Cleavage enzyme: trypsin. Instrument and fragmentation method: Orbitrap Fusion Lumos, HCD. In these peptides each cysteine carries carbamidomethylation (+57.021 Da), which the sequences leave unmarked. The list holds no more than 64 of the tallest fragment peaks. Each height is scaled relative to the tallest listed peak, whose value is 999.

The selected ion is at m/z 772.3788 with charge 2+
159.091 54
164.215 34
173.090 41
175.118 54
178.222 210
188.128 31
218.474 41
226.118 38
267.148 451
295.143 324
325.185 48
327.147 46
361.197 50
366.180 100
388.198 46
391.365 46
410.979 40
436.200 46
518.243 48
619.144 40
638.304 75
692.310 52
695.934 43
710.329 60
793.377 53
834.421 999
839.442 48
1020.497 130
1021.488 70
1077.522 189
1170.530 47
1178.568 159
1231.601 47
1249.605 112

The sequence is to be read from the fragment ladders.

The neutral mass is 1542.743 Da for the 2+ precursor at m/z 772.3788.

y series (read from the C-terminus; start 19.018, water plus a proton):
y1 175.118: +156.100 = R
y2 361.197: +186.079 = W
y4 638.304: +277.107 = a gap consistent with N + Y
y6 834.421: +196.117 = a gap consistent with P + V
y8 1077.522: +243.101 = a gap consistent with D + Q, or E + N, or G + W
y9 1178.568: +101.046 = T
y10 1249.605: +71.037 = A
Remaining mass between the last y ion and MH+: 294.15 = tentatively F + F

From a start of one proton (1.007), the b ions read from the N-terminal end:
b2 295.143: +294.136 = tentatively F + F
b3 366.180: +71.037 = A
b? 710.329: +344.149 = an unassigned stretch
b? 1020.497: +310.168 = an unassigned stretch
Step from the last b ion to MH+ less water: 505.24 = an unassigned stretch

b 1020.497 plus y 638.304 differs from the neutral mass plus two protons by 114.04 = N
b 1020.497 plus y 361.197 differs from the neutral mass plus two protons by 163.06 = Y

Partial sequence: <gap 294.136>AT<gap 243.101><gap 196.117>NYWR.

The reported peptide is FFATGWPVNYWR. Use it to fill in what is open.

FF weighs 294.137, for the gap of 294.136.
GW weighs 243.101, for the gap of 243.101.
PV weighs 196.121, for the gap of 196.117.
Its calculated mass is 1542.741 Da, and the precursor gives 1542.743.

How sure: confident
Fragment matches:
159.09 Imm-W
173.09 int(AT)
175.12 y1
267.15 a2
295.14 b2
361.20 y2
366.18 b3
638.30 y4
692.31 b6-H2O
710.33 b6
834.42 y6
1020.50 b9
1077.52 y8
1178.57 y9
1231.60 y10-H2O
1249.61 y10